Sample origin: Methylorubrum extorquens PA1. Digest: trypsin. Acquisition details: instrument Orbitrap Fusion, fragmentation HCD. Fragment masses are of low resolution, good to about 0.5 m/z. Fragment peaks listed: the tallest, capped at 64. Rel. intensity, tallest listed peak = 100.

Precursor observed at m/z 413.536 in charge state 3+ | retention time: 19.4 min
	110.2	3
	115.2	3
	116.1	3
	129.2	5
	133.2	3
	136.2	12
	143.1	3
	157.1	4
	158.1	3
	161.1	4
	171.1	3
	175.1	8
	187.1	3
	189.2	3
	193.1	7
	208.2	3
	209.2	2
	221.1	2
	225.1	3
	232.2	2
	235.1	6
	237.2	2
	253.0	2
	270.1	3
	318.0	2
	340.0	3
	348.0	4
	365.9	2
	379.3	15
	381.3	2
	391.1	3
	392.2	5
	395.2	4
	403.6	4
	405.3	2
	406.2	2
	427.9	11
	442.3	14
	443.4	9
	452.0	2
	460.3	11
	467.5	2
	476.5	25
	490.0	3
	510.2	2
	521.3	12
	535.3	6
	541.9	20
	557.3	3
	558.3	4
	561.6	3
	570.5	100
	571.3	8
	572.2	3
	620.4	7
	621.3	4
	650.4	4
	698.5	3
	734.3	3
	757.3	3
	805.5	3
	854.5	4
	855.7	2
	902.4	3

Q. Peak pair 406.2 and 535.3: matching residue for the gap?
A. Taking the difference yields 129.1, in agreement with glutamate (E), residue mass 129.0.

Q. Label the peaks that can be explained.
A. [(175.1, "y1"), (406.2, "y3"), (535.3, "y4"), (460.3, "y7(2+)"), (541.9, "y8(2+)"), (570.5, "y9(2+)"), (129.2, "a2"), (136.2, "imm. Y")]

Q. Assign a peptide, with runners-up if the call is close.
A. VGYIRDEAC[+57.0215]R
Conf.: 0.99

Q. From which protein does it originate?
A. Ubiquinone biosynthesis O-methyltransferase (ubiG, A0AAX3WH68), residues 42 to 51.

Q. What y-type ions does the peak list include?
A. y1, y3, y4, y7, y8 and y9.